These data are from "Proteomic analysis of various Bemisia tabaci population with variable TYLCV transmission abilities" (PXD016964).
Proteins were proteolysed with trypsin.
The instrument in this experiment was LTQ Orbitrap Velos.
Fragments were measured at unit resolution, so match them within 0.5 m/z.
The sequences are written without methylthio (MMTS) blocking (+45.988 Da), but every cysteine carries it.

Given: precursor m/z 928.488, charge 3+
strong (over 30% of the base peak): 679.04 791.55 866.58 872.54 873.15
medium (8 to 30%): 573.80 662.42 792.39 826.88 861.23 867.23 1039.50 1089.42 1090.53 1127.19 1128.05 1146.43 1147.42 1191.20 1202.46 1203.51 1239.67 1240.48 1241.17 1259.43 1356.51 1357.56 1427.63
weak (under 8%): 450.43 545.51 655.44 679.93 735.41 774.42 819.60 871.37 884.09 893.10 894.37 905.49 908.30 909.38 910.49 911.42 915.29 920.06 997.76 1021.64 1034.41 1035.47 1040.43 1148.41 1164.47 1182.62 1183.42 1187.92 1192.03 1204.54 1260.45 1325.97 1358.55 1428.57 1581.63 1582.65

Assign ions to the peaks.
ion	m/z
y7	861.23
y9 +PM	1089.42
y10 +G	1146.43
y10++	573.80
y11 +L	1259.43
y12++ +P	679.04
y14 +PQ	1581.63
y14++	791.55
y15++ +Y	873.15
y20++	1127.19
y21++ +Q	1191.20
y22++ +P	1239.67
y22+++	826.88
b10	1039.50
b11 +Y	1202.46
b13 +PQ	1427.63
y23-H2O+++	866.58
b9-H2O	908.30
y12 or y24++	1356.51
b10 13C	1040.43
y9 13C	1090.53
y10 13C	1147.42
b11 13C	1203.51
y11 13C	1260.45
b13 13C	1428.57
y14 13C	1582.65

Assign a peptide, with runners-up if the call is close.
APHPQPGQLLYPQPLGPMAQPDKFR (near certain, 99%)

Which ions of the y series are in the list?
y7, y9, y10, y11, y12, y14, y15, y20, y21 and y22.

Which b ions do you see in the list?
b10, b11 and b13.

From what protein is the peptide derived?
Uncharacterized protein (BEMITA_LOCUS10395, A0A9P0G2P0), residues 96 to 120.